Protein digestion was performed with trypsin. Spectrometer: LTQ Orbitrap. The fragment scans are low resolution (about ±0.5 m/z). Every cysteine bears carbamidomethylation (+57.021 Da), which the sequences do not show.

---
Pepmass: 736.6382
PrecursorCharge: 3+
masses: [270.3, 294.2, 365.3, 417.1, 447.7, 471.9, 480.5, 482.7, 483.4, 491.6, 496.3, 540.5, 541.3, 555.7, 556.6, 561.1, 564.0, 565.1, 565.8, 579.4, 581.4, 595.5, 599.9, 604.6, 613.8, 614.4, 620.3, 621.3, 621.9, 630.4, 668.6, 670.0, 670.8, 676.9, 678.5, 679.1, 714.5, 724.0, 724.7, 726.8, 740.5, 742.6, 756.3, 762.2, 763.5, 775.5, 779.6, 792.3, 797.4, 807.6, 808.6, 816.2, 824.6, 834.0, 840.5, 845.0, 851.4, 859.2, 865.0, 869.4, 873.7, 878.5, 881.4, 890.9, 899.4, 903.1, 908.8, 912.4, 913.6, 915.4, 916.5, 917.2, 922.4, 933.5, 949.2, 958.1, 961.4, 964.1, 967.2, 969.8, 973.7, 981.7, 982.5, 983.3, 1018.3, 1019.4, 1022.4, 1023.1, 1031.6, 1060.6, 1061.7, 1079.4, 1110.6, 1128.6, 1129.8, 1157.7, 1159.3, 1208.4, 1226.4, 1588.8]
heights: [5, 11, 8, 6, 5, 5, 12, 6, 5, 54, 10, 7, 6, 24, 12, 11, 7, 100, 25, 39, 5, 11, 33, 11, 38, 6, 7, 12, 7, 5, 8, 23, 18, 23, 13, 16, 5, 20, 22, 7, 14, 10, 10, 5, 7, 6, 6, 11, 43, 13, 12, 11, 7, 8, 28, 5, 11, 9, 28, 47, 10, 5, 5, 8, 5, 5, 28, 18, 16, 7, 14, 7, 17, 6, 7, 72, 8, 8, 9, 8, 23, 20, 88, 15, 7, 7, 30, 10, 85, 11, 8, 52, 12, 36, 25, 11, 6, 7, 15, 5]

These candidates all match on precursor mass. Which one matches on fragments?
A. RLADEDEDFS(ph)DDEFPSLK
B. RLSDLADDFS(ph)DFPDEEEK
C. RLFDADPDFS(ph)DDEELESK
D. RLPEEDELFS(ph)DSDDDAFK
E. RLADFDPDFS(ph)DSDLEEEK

D fits best.

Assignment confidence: 85%
Alternative assignments: RLPEEDELFSDS(ph)DDDAFK 15%
Assigned peaks (best match):
* 270.3 = b2+
* 294.2 = y2+
* 365.3 = y3+
* 491.6 = b8++ or y9-H3PO4++
* 496.3 = b4+
* 540.5 = y9++
* 565.8 = b9++
* 599.9 = b10-H3PO4++
* 613.8 = y10++
* 621.3 = y11-H3PO4++
* 740.5 = b6+
* 792.3 = y13++
* 797.4 = y7+
* 807.6 = b13++
* 816.2 = b14-H3PO4++
* 851.4 = b7-H2O+
* 865.0 = b14++
* 869.4 = b7+
* 873.7 = b15-H3PO4++
* 908.8 = b16-H3PO4++
* 912.4 = y8+
* 913.6 = b15-H2O++
* 922.4 = b15++
* 958.1 = b16++
* 969.8 = y16++
* 982.5 = b8+
* 983.3 = b8+ iso1
* 1022.4 = b17-H2O++
* 1031.6 = b17++
* 1079.4 = y9+
* 1208.4 = y10-H2O+
* 1226.4 = y10+